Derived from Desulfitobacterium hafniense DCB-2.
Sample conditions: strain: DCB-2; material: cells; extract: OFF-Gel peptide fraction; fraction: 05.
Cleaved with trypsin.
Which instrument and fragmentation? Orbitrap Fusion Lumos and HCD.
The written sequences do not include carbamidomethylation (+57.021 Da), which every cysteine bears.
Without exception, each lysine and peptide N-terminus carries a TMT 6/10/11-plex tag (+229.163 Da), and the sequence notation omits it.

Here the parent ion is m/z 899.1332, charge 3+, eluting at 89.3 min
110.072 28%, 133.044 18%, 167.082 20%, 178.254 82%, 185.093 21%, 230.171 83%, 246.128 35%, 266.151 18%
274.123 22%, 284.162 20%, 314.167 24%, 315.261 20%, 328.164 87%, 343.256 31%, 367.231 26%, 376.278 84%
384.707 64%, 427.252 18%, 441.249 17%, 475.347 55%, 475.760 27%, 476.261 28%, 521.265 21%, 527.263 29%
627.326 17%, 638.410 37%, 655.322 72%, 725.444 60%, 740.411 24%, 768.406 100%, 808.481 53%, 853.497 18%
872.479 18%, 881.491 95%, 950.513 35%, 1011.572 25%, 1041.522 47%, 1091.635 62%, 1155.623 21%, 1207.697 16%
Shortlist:
1. HCQLICIEEGAPSVM[Oxidation]SYVK 0.99
PTMs: oxidation on M15; Precursor error: +7.1 ppm; Intensity explained: 81%; Bonds covered: 12 of 18; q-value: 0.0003; Observed mass: 2694.378 Da; Order taken from the database: I7-A11, P12-V14
Identified fragments:
mz,ion
110.072,Imm-H
133.044,Imm-C(cam)
167.082,internal PS-H2O
185.093,internal PS
230.171,tag ion
246.128,internal IC-CO
266.151,internal PSV-H2O
274.123,internal IC
284.162,internal PSV
328.164,b3++
367.231,b1+
376.278,y1+
384.707,b4++
441.249,b5++
475.347,y2+
521.265,b6++
527.263,b2+
627.326,a3+
638.410,y3+
655.322,b3+
725.444,y4+
740.411,a4+
768.406,b4+
808.481,y5-CH4SO+
853.497,a5+
872.479,y5+
881.491,b5+
1041.522,b6+
1091.635,y8-CH4SO+
1155.623,y8+